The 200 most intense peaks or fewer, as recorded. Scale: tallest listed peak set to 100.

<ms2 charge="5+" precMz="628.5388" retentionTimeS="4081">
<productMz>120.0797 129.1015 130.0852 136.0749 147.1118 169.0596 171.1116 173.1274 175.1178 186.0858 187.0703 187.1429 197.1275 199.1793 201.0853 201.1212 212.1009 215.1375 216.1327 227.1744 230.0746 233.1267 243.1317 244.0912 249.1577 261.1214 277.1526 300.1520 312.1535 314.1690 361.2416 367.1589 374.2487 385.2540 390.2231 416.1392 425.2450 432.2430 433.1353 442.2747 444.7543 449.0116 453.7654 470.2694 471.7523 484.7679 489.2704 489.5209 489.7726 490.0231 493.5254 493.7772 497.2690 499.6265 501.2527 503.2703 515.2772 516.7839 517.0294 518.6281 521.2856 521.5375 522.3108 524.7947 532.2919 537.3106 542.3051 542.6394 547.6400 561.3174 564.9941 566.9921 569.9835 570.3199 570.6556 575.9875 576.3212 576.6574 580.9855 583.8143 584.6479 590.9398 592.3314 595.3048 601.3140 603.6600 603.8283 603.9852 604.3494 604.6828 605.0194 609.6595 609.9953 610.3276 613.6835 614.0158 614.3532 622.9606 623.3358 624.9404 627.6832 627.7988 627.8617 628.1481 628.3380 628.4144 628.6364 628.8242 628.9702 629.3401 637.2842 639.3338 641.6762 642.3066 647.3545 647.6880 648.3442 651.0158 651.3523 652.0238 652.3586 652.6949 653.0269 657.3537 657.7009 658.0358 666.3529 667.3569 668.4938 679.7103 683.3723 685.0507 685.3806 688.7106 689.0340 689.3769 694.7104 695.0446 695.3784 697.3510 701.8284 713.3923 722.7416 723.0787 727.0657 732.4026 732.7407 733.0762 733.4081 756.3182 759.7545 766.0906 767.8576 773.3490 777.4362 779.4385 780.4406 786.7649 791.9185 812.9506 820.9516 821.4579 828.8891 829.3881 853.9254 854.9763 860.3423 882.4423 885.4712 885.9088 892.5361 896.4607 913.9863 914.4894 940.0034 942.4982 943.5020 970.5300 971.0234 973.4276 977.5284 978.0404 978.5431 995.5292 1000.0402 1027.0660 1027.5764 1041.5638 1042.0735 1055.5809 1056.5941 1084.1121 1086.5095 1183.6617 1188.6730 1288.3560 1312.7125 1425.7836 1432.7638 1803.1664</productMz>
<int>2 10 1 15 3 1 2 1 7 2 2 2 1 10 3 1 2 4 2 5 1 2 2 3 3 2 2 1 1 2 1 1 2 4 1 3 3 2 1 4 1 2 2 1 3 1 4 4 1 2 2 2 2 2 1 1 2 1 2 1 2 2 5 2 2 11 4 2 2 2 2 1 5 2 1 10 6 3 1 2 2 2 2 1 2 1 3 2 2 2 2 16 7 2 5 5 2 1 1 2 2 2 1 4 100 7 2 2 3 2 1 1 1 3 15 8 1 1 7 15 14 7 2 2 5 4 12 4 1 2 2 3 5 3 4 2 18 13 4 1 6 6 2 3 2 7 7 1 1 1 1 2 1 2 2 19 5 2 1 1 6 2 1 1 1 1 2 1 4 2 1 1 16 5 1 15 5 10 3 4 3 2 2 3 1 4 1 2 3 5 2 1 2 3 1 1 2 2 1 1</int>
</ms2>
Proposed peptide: LIANDDMAELLLGESKLEQYLKEHPLR (secure)
Mods: none; Formula: C139H228N36O44S; Cleavages seen: 20 of 26; Protein: Tetratricopeptide repeat protein 7B (TTC7B, Q86TV6); Protein positions: 37-63; Species: Homo sapiens; Order not shown by the fragments: A3-D6, A8-E9, P25-L26
Ion assignments: imm(Y) = 136.0749; int(GE-H2O) = 169.0596; int(LG) = 171.1116; y1 = 175.1178; int(AN) = 186.0858; int(GE) = 187.0703; a2 = 199.1793; int(AE) = 201.0853; int(EL-CO) = 215.1375; int(SK) = 216.1327; b2 = 227.1744; int(ND) = 230.0746; int(EL) = 243.1317; int(YL-CO) = 249.1577; int(YL) = 277.1526; int(LGE) = 300.1520; int(AEL) = 314.1690; y3 = 385.2540; y6^2 = 390.2231; int(ANDD) = 416.1392; int(DDMA) = 433.1353; y12^3 = 518.6281; y4 = 522.3108; y13^3 = 547.6400; y9-NH3^2 = 583.8143; y9^2 = 592.3314; y15^3 = 609.6595; y15^3 isotope = 609.9953; y15^3 2nd isotope = 610.3276; precursor-H2O^5 = 624.9404; b6 = 642.3066; y16^3 = 647.3545; y16^3 isotope = 647.6880; y10-NH3^2 = 648.3442; y5 = 651.3523; y17^3 = 685.0507; y17^3 isotope = 685.3806; y11^2 = 713.3923; y18^3 = 722.7416; y18^3 isotope = 723.0787; b7-NH3 = 756.3182; b7 = 773.3490; y12^2 = 777.4362; y6 = 779.4385; y6 isotope = 780.4406; y13^2 = 820.9516; y13^2 isotope = 821.4579; y14^2 = 885.4712; y7 = 892.5361; b17^2 = 913.9863; b17^2 isotope = 914.4894; y16^2 = 970.5300; y16^2 isotope = 971.0234; b9 = 973.4276; y17^2 = 1027.0660; y17^2 isotope = 1027.5764; y8 = 1055.5809; b10 = 1086.5095; y9 = 1183.6617; y10 = 1312.7125; y11 = 1425.7836

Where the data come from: The sample material stems from Homo sapiens. Recorded for this sample: clinical group: histologically normal; time: fetal; material: heart; extract: basic reversed-phase peptide fractionation; method: basic reversed-phase fractionation, LTQ Orbitrap Elite; fraction: 18. Digestion was done with trypsin. Fragmentation | HCD.